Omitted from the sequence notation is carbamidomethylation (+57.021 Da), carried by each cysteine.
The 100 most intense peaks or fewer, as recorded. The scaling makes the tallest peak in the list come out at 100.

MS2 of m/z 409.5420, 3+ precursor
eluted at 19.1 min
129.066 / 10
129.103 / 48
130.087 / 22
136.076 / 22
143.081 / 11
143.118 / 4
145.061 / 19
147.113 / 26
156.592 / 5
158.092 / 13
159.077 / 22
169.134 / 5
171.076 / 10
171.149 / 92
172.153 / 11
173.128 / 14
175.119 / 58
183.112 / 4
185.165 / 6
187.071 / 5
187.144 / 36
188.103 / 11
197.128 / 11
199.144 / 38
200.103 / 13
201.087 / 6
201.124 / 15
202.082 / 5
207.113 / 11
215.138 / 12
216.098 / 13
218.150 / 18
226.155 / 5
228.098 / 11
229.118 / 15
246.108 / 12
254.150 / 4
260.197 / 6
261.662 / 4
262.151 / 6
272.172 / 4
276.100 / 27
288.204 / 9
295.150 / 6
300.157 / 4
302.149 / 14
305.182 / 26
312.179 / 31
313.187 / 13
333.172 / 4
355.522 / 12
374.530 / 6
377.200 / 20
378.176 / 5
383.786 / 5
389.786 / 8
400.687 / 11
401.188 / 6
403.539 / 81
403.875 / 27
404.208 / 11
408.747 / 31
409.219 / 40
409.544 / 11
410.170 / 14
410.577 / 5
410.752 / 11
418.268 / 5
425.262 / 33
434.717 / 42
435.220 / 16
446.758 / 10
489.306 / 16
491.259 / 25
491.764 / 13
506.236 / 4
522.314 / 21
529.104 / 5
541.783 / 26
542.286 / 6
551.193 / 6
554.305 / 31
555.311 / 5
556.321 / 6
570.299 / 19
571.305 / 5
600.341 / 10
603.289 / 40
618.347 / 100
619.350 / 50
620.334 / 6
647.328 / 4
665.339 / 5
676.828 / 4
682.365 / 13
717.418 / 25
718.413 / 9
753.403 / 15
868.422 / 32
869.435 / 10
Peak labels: [(175.119, "y_1 +R"), (312.179, "y_2 +H"), (156.592, "y_2++"), (425.262, "y_3 +I"), (554.305, "y_4 +E"), (682.365, "y_5 +Q"), (753.403, "y_6 +A"), (377.200, "y_6++"), (868.422, "y_7 +D"), (434.717, "y_7++"), (491.259, "y_8++ +I"), (541.783, "y_9++ +T"), (570.299, "y_10++ +G"), (145.061, "b_2 +SG"), (246.108, "b_3 +T"), (158.092, "y_1-NH3"), (295.150, "y_2-NH3"), (665.339, "y_5-NH3"), (333.172, "y_5-NH3++"), (228.098, "b_3-H2O"), (403.539, "precursor-H2O+++"), (409.544, "precursor+++"), (300.157, "int(IDA)"), (403.875, "precursor-H2O+++ isotope"), (404.208, "precursor-H2O+++ 2nd isotope"), (435.220, "y_7++ isotope"), (491.764, "y_8++ isotope"), (542.286, "y_9++ isotope"), (555.311, "y_4 isotope")]
Assignment: SGTIDAQEIHR
Estimated probability: 99%
Molecular formula: C50H83N17O19; Calculated mass: 1225.6051 Da; Explained intensity: 34%; Protein match: Penta-EF hand domain-containing protein 1 (pefA, Q95YL5); Position in protein: 115-125; Measured neutral mass: 1225.604 Da; Order taken from the database: none
Probable second peptide in the scan: VVEALSAK/2 at m/z 408.75, with y_1 147.113, b_2 199.144, y_2 218.150, y_3 305.182, y_4 418.268, y_5 489.306, y_6 618.347, y_7 717.418

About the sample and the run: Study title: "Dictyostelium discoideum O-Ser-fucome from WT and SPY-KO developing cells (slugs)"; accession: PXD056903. Source organism: Dictyostelium discoideum. Proteolysis was carried out with trypsin. Which instrument and fragmentation? Q Exactive Plus and HCD.